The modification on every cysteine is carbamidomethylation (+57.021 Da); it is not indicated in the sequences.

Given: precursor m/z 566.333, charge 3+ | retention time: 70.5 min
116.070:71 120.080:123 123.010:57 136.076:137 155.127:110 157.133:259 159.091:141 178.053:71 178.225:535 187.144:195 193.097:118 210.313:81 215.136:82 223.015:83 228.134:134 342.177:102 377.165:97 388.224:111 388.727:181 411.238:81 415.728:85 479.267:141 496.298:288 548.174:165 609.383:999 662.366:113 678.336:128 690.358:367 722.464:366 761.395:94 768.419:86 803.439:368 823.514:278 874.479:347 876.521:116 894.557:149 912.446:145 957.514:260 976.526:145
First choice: AIGPHDVLATLLNNLK[Label:13C(6)15N(2)]
Conf.: 0.90
Other contenders: none
Mods: a heavy SILAC label on K16
Formula: C70[13C]6H129N19[15N]2O22
Explained intensity: 58%
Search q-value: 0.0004
From protein: Splicing factor 3B subunit 1 (SF3B1, O75533)
Ions assigned: 609.383: y(5)+; 803.439: b(8)+; 690.358: b(7)+; 722.464: y(6)+; 874.479: b(9)+; 496.298: y(4)+; 823.514: y(7)+; 957.514: b(10)-H2O+; 157.133: a(2)+; 894.557: y(8)+; 479.267: y(4)-NH3+; 228.134: LN internal; 662.366: a(7)+; 155.127: y(1)+; 342.177: LNN internal

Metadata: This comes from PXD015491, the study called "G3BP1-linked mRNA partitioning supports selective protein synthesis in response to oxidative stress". organism=Homo sapiens. Proteins were proteolysed with trypsin. Instrument: Orbitrap Fusion Lumos (fragmentation by HCD).